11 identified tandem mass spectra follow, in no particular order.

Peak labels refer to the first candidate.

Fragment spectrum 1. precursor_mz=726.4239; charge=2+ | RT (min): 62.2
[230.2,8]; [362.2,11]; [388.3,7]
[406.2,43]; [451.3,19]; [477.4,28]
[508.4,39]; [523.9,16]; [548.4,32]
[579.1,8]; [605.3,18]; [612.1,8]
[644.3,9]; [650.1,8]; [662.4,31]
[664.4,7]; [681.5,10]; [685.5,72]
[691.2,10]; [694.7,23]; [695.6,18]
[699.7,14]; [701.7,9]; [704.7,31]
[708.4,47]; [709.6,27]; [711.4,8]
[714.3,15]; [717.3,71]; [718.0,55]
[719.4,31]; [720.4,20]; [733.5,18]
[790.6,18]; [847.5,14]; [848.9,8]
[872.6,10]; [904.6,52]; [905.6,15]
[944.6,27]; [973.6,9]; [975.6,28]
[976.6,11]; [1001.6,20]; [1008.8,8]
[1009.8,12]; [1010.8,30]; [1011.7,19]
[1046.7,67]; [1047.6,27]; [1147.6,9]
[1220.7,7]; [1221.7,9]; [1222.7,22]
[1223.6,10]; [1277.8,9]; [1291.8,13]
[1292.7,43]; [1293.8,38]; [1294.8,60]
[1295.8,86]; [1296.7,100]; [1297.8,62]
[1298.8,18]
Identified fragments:
ion	m/z
b1	406.2
y1	451.3
b2	477.4
y2	508.4
y9²⁺	523.9
b3	548.4
b4	605.3
b5	662.4
parent-H2O²⁺	717.3
b6	719.4
y4	733.5
y5	790.6
y6	847.5
y7	904.6
y7+i	905.6
b8	944.6
a9	973.6
y8	975.6
y8+i	976.6
b9	1001.6
y9	1046.7
y9+i	1047.6
Peptide: (+304.21)-TAAGGGPQGK(+304.21)
Posterior probability: 0.99
Share of listed intensity explained: 39%
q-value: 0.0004
Residues the ladder does not order: P7-Q8

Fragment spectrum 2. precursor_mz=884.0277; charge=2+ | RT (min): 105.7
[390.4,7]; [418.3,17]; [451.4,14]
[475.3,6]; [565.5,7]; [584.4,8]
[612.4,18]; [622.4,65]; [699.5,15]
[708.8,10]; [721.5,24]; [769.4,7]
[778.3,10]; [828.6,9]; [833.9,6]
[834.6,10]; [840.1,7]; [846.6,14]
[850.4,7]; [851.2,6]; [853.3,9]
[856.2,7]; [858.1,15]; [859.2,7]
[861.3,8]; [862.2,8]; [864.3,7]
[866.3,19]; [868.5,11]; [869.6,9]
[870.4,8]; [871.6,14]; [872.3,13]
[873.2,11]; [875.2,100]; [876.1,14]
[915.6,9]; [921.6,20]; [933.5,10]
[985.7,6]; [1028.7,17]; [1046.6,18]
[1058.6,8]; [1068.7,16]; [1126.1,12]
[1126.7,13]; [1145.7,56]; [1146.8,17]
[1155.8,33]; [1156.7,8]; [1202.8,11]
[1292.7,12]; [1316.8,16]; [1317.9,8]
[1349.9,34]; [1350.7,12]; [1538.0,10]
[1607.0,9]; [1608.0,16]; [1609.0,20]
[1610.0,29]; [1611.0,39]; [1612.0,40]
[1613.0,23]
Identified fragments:
ion	m/z
a1	390.4
b1	418.3
y1	451.4
b2	475.3
y2	565.5
a3	584.4
b3	612.4
y3	622.4
b4	699.5
y4	721.5
b5-H2O	828.6
y5	834.6
b5	846.6
parent-H2O²⁺	875.2
b6-H2O	915.6
y6	921.6
b6	933.5
b7-H2O	1028.7
b7	1046.6
y7	1068.7
b8	1145.7
b8+i	1146.8
y8	1155.8
y8+i	1156.7
b9	1202.8
y9	1292.7
b10	1316.8
b10+i	1317.9
y10	1349.9
y10+i	1350.7
Peptide: (+304.21)-LGHSFSLVGNK(+304.21)
Posterior probability: 0.99
Share of listed intensity explained: 58%
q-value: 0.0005
Residues the ladder does not order: none

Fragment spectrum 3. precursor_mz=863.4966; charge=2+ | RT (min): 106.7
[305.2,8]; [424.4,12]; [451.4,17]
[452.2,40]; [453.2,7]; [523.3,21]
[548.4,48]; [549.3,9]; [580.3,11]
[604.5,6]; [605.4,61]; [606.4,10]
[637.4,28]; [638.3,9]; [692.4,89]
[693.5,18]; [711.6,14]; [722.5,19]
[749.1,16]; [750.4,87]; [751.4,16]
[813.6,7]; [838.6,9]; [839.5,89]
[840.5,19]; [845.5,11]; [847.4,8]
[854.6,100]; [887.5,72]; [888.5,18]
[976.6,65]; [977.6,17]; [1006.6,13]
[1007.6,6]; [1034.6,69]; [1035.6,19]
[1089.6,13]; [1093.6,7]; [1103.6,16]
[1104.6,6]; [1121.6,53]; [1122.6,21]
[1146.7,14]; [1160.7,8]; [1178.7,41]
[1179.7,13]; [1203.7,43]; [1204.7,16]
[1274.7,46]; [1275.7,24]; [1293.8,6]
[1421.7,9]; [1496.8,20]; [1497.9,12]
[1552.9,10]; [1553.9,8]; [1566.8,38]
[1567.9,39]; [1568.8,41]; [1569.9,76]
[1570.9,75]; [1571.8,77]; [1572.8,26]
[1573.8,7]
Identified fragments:
ion	m/z
a1	424.4
y1	451.4
b1	452.2
b1+i	453.2
b2	523.3
y2	548.4
y2+i	549.3
b3	580.3
y3	605.4
y3+i	606.4
b4	637.4
b4+i	638.3
y4	692.4
y4+i	693.5
b5	750.4
b5+i	751.4
y5	839.5
y5+i	840.5
parent-H2O²⁺	854.6
b6	887.5
b6+i	888.5
y6	976.6
y6+i	977.6
b7	1034.6
b7+i	1035.6
y7	1089.6
a8	1093.6
b8-H2O	1103.6
b8	1121.6
b8+i	1122.6
y8	1146.7
b9-H2O	1160.7
b9	1178.7
b9+i	1179.7
y9	1203.7
y9+i	1204.7
y10	1274.7
b10	1275.7
Peptide: (+304.21)-FAGGLHFSGPK(+304.21)
Posterior probability: 0.99
Share of listed intensity explained: 69%
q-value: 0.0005
Residues the ladder does not order: none

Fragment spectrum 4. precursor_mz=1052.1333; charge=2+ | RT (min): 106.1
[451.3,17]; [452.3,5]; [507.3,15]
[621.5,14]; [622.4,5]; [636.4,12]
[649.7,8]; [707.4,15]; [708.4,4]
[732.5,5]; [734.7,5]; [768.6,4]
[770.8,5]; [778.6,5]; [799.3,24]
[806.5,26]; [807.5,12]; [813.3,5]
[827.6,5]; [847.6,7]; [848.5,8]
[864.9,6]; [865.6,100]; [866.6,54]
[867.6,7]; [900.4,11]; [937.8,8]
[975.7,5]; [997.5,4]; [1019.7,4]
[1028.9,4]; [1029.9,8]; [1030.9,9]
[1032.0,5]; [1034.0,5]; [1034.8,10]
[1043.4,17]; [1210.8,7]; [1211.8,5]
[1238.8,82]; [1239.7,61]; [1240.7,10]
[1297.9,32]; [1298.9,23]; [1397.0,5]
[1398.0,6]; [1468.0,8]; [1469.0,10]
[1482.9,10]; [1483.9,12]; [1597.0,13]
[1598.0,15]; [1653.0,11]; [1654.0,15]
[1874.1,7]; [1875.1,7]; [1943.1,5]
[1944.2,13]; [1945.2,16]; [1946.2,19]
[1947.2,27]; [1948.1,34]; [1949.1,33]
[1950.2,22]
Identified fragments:
ion	m/z
y1	451.3
y1+i	452.3
b2	507.3
y3	621.5
y3+i	622.4
b3	636.4
y6²⁺	649.7
b4	707.4
b4+i	708.4
y8²⁺	734.7
y4	768.6
y9²⁺	799.3
b5	806.5
b5+i	807.5
y5-NH3	848.5
y5	865.6
y5+i	866.6
parent-H2O²⁺	1043.4
a6	1210.8
b6	1238.8
b6+i	1239.7
y6	1297.9
y6+i	1298.9
y7	1397.0
y7+i	1398.0
y8	1468.0
b8	1482.9
y9	1597.0
y9+i	1598.0
b10	1653.0
Peptide: (+304.21)-SDEAVK(+304.21)PFGLK(+304.21)
Posterior probability: 0.99
Share of listed intensity explained: 64%
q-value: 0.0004
Residues the ladder does not order: S1-D2, G9-L10

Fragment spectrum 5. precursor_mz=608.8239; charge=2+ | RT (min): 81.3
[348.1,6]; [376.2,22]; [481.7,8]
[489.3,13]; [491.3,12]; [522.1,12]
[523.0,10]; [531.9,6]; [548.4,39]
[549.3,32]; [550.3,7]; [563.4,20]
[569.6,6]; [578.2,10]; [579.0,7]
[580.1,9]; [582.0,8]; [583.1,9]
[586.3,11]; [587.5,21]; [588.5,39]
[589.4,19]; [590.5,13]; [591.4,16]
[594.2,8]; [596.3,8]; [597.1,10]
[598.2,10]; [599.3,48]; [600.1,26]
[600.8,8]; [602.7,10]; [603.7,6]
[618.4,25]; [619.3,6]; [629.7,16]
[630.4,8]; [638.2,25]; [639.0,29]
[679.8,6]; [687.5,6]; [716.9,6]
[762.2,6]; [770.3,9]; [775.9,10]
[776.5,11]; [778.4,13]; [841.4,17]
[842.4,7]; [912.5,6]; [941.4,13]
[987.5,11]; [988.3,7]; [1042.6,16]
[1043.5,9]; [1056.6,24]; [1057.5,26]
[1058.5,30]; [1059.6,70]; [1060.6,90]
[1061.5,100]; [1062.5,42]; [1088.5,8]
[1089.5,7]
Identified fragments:
ion	m/z
b1	376.2
b2	489.3
y4	599.3
b3	618.4
b3+i	619.3
b4	778.4
y6	841.4
y6+i	842.4
b5	941.4
b6	1042.6
b6+i	1043.5
Peptide: (+304.21)-AIEC(+57.02)YTR
Posterior probability: 0.90
Share of listed intensity explained: 16%
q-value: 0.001
Residues the ladder does not order: none

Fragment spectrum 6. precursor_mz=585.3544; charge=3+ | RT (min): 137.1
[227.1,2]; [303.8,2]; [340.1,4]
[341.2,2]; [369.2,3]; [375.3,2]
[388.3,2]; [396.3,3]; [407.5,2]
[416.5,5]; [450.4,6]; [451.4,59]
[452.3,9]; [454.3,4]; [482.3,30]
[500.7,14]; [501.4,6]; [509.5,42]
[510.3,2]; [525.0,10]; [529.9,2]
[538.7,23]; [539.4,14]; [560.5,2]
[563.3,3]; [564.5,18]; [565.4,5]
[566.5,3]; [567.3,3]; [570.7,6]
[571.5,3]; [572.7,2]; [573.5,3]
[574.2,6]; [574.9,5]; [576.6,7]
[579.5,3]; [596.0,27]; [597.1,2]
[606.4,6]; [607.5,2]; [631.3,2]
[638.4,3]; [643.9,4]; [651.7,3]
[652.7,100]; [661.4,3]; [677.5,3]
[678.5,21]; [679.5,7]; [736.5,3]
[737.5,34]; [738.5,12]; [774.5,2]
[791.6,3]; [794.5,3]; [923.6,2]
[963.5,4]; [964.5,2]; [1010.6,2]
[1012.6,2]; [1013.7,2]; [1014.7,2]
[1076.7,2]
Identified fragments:
ion	m/z
y1	451.4
y7²⁺	539.4
b2	563.3
y2	564.5
y2+i	565.4
b8²⁺	596.0
b9²⁺	652.7
Peptide: (+304.21)-EENILSLSLK(+304.21)
Posterior probability: 0.85
Share of listed intensity explained: 39%
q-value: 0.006
Residues the ladder does not order: E1-E2, I4-S8

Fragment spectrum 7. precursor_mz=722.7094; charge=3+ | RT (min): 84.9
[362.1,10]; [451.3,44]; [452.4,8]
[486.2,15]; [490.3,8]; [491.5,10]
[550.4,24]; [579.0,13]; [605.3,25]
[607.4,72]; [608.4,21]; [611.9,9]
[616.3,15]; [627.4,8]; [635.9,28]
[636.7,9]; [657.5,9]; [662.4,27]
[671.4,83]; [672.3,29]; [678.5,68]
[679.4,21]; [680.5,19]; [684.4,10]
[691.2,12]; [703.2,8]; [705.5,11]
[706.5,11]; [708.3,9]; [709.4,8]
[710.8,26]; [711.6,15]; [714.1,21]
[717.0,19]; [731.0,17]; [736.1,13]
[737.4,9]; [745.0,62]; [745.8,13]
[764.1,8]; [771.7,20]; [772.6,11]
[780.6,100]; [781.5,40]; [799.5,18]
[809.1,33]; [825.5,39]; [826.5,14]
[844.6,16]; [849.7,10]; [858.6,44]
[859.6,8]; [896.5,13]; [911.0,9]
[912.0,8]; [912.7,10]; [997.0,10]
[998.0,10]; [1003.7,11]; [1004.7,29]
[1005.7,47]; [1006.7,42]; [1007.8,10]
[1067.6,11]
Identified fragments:
ion	m/z
y1	451.3
y1+i	452.4
b7²⁺	486.2
b2	490.3
y2	550.4
b9²⁺	579.0
b3	605.3
y3	607.4
y3+i	608.4
b10²⁺	635.9
b4 or b11-H2O²⁺	662.4
b11²⁺	671.4
y4	678.5
y4+i	679.4
y11²⁺	684.4
parent-H2O³⁺	717.0
b12²⁺	745.0
b13²⁺	780.6
b5	799.5
b14²⁺	809.1
y5	825.5
y5+i	826.5
b15²⁺	858.6
y6	896.5
y8	1067.6
Peptide: (+304.21)-GQDGHGDQGNAFAGVK(+304.21)
Posterior probability: 0.99
Share of listed intensity explained: 58%
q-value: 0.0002
Residues the ladder does not order: G1-Q2, G4-H5, G6-D7

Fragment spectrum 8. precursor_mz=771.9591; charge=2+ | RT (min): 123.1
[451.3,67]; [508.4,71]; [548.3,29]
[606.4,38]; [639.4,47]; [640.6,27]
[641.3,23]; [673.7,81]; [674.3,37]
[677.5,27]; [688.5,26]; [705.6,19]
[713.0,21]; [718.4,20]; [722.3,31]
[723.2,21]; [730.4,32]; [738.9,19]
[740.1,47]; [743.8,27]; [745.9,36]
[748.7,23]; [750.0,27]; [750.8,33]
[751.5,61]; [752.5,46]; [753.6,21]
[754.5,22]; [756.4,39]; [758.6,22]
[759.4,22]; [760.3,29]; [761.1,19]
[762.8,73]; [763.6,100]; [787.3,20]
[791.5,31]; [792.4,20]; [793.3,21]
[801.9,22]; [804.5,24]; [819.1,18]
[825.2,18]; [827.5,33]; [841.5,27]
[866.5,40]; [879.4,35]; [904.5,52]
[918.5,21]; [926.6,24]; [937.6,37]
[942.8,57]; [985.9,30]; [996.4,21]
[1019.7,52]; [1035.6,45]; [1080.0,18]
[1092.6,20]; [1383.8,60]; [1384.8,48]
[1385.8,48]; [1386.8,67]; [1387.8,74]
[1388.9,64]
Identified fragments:
ion	m/z
y1	451.3
y2	508.4
b3	606.4
y3	639.4
b4	677.5
y4	752.5
y4+i	753.6
parent-H2O²⁺	762.8
b5	791.5
b5+i	792.4
y5	866.5
b6	904.5
y6	937.6
b7	1035.6
b8	1092.6
Peptide: (+304.21)-STIANLMGK(+304.21)
Posterior probability: 0.99
Share of listed intensity explained: 27%
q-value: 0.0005
Residues the ladder does not order: S1-I3

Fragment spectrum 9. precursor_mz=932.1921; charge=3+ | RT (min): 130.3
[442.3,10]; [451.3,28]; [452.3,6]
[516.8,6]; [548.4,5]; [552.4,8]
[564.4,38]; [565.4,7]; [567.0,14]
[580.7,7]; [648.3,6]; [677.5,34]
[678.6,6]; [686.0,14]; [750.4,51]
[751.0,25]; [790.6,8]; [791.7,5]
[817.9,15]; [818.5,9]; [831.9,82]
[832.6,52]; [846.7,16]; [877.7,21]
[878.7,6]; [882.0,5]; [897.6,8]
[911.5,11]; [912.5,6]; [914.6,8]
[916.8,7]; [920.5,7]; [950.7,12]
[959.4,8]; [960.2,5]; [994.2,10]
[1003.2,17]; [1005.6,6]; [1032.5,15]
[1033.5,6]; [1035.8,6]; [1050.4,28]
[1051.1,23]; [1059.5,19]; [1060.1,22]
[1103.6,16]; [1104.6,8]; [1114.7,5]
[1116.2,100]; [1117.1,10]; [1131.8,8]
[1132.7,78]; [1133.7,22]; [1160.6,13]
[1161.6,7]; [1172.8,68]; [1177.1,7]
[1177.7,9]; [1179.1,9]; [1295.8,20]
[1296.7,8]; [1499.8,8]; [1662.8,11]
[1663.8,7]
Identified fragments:
ion	m/z
b1	442.3
y1	451.3
y1+i	452.3
b7²⁺	516.8
b8²⁺	552.4
y2	564.4
y2+i	565.4
y8²⁺	567.0
y9²⁺	648.3
y3	677.5
y3+i	678.6
b11²⁺	686.0
b12²⁺	750.4
y4	790.6
y4+i	791.7
y12²⁺	817.9
b13²⁺	831.9
y13²⁺	846.7
y5	877.7
y5+i	878.7
y14²⁺	882.0
b16-H2O²⁺	950.7
b16²⁺	959.4
b17-H2O²⁺	994.2
b17²⁺	1003.2
b7	1032.5
b7+i	1033.5
y7	1035.8
b18²⁺	1059.5
b8	1103.6
b8+i	1104.6
y8-H2O	1114.7
b19²⁺	1116.2
y8	1132.7
y8+i	1133.7
b9	1160.6
b9+i	1161.6
b20²⁺	1172.8
y20²⁺	1177.1
y9	1295.8
y9+i	1296.7
b12	1499.8
b13	1662.8
b13+i	1663.8
Peptide: (+304.21)-HPGSSYVAGPLEYPSASLILK(+304.21)
Posterior probability: 0.99
Share of listed intensity explained: 76%
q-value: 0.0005
Residues the ladder does not order: P2-V7, P10-L11, S15-A16

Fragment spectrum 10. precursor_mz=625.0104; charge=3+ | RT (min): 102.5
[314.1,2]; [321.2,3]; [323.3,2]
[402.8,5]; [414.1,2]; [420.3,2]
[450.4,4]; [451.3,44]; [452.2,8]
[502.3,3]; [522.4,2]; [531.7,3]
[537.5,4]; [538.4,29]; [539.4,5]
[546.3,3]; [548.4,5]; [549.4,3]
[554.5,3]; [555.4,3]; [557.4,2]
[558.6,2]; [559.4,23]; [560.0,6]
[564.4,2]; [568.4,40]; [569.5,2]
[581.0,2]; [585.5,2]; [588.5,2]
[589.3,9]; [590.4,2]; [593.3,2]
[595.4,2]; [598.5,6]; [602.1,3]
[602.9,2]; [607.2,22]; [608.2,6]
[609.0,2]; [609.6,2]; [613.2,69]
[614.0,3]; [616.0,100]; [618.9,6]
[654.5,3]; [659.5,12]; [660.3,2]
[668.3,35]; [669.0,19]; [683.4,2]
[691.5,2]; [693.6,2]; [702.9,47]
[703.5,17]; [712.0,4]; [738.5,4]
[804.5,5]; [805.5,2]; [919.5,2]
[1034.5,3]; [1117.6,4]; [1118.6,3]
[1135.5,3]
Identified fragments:
ion	m/z
y1	451.3
y1+i	452.2
y2	538.4
y2+i	539.4
b8-H2O²⁺	559.4
b8²⁺	568.4
y3-H2O	607.2
y3-H2O+i	608.2
b9-H2O²⁺	616.0
b10-H2O²⁺	659.5
b10²⁺	668.3
b11-H2O²⁺	702.9
y4	738.5
b5	804.5
b5+i	805.5
b6	919.5
b7	1034.5
b8-H2O	1117.6
b8-H2O+i	1118.6
b8	1135.5
Peptide: (+304.21)-EADAIDDTLSSK(+304.21)
Posterior probability: 0.99
Share of listed intensity explained: 64%
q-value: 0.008
Residues the ladder does not order: E1-I5, L9-S10

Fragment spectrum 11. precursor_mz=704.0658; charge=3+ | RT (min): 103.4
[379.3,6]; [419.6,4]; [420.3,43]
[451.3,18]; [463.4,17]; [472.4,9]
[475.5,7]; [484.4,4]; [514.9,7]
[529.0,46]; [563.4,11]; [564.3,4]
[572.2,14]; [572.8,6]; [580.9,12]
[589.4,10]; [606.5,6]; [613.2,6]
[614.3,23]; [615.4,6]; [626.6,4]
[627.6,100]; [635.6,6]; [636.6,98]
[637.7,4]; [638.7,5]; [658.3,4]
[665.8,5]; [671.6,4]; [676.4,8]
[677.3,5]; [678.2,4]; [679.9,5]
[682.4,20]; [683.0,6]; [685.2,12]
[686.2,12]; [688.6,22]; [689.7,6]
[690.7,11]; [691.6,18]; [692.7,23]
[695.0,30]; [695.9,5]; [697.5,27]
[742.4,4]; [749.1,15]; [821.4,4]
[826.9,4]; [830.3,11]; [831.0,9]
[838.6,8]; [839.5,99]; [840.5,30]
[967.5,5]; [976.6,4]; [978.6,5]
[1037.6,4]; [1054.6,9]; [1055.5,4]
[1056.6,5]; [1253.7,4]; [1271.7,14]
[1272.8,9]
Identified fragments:
ion	m/z
b4²⁺	379.3
y4²⁺	420.3
y1	451.3
b6-H2O²⁺	463.4
b6²⁺	472.4
y5²⁺	484.4
b7²⁺	529.0
b8-H2O²⁺	563.4
b8²⁺	572.2
b2	589.4
y2	614.3
y2+i	615.4
b9-H2O²⁺	627.6
b9²⁺	636.6
b10²⁺	685.2
y3	742.4
b11²⁺	749.1
y12²⁺ or b12²⁺	830.3
y4	839.5
y4+i	840.5
y5	967.5
y6-NH3	1037.6
y6	1054.6
y6+i	1055.5
b7	1056.6
b9-H2O	1253.7
b9	1271.7
b9+i	1272.8
Peptide: (+304.21)-FHPASVLSQPQYK(+304.21)
Posterior probability: 0.99
Share of listed intensity explained: 66%
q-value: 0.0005
Residues the ladder does not order: F1-H2, P3-A4, S5-V6

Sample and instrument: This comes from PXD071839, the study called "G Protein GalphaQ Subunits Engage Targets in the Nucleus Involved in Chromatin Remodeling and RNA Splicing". The biological source of the sample is Homo sapiens. Sample conditions: strain: HEK293A; material: cells; extract: streptavidin pulldown of biotinylated proteins; multiplexed conditions: Galphaq(Q209L)-TurboID, Galphaq(wild type)-TurboID, TurboID-CaaX control. For digestion, trypsin was used. MS instrument: Orbitrap Fusion | fragmentation: CID. Expect fragment mass errors of up to 0.5 m/z.